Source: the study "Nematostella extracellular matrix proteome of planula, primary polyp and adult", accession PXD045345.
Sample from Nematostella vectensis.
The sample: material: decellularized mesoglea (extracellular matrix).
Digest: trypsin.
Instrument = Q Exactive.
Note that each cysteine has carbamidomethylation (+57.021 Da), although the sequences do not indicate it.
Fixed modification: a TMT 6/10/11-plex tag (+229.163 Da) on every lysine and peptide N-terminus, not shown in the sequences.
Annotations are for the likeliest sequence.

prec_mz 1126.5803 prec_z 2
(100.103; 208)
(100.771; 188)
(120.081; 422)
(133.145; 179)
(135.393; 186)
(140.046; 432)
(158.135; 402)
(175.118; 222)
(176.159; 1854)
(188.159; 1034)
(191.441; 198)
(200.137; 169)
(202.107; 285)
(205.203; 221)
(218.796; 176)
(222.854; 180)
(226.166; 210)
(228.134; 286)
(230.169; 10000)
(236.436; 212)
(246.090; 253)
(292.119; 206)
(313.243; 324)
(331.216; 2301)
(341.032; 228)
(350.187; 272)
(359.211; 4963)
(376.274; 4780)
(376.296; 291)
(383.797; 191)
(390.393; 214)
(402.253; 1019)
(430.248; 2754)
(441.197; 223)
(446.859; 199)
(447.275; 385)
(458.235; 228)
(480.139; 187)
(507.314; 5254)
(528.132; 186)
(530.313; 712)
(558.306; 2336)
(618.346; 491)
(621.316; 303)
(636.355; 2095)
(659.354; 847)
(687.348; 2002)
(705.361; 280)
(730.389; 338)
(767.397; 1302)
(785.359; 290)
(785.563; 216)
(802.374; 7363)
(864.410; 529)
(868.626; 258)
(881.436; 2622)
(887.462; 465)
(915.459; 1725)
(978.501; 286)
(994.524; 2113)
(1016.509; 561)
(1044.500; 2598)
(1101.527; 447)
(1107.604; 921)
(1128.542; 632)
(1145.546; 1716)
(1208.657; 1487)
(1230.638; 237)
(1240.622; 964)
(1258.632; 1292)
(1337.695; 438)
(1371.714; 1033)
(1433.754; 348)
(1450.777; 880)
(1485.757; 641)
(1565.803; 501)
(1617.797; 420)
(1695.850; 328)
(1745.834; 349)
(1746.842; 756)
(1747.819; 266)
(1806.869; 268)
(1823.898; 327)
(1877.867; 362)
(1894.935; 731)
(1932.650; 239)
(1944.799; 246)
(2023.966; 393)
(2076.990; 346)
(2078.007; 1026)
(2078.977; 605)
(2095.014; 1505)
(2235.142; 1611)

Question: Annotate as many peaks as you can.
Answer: y1 +K (376.27); y2 +M (507.31); y3 +E (636.36); y4 +M (767.40); y5 +N (881.44); y6 +L (994.52); y7 +L (1107.60); y8 +T (1208.66); y9 +E (1337.70); y10 +L (1450.78); y11 +D (1565.80); b1 +E (359.21); b2 +A (430.25); b3 +Q (558.31); b4 +E (687.35); b5 +D (802.37); b6 +L (915.46); b7 +E (1044.50); b8 +T (1145.55); b9 +L (1258.63); b10 +L (1371.71); b11 +N (1485.76); b13 +ME (1745.83); y3-H2O (618.35); y5-NH3 (864.41); y10-NH3 (1433.75); b9-H2O (1240.62); a1 (331.22); a2 (402.25); a3 (530.31); a4 (659.35); a6 (887.46); a7 (1016.51); a9 (1230.64); internal LN-CO (200.14); internal LN (228.13); internal NM (246.09); intact tag (230.17)

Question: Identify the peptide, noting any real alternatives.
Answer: EAQEDLETLLNMEMK - 0.99

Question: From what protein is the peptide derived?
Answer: ELMO domain-containing protein (NEMVEDRAFT_v1g171873, A7SLG8), residues 667 to 681.

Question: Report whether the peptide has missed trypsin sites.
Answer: None.

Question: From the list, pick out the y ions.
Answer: y1, y2, y3, y4, y5, y6, y7, y8, y9, y10 and y11.

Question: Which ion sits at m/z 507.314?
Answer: The annotation at m/z 507.314 is y2, which stands for the last 2 residues (MK), charge 1+.